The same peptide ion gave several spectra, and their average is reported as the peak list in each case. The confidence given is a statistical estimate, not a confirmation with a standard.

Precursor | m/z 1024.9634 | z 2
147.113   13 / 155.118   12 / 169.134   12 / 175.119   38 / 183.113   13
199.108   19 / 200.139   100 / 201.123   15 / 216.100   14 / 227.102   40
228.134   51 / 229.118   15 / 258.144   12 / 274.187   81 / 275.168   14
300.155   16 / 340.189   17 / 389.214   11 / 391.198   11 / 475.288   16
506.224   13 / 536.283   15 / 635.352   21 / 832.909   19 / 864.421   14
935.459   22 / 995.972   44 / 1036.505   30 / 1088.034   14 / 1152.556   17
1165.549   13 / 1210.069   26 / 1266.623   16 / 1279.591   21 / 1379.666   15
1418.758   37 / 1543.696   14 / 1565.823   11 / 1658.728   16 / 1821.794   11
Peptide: NIYDYTNETANDVFDVR
Probability correct: 99%
Other possibilities: -
Mods: none; Chemical formula: C89H129N23O33; From protein: Maltoporin (lamB, P02943); Position in protein: 184-200; Protein's organism: Escherichia coli; Residues the ladder does not order: N1-I2, Y5-T6, N11-D12
Peak labels: 200.139 [a2], 274.187 [y2], 228.134 [b2], 175.119 [y1], 1036.505 [y9], 935.459 [y8], 1279.591 [y11], 635.352 [y5], 1658.728 [y14], 536.283 [y4], 864.421 [y7], 216.100 [int TN], 1543.696 [y13], 1165.549 [y10], 506.224 [b4], 389.214 [y3], 391.198 [b3], 1821.794 [y15]

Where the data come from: Sample source (organism): Escherichia coli. Fragmentation used: HCD.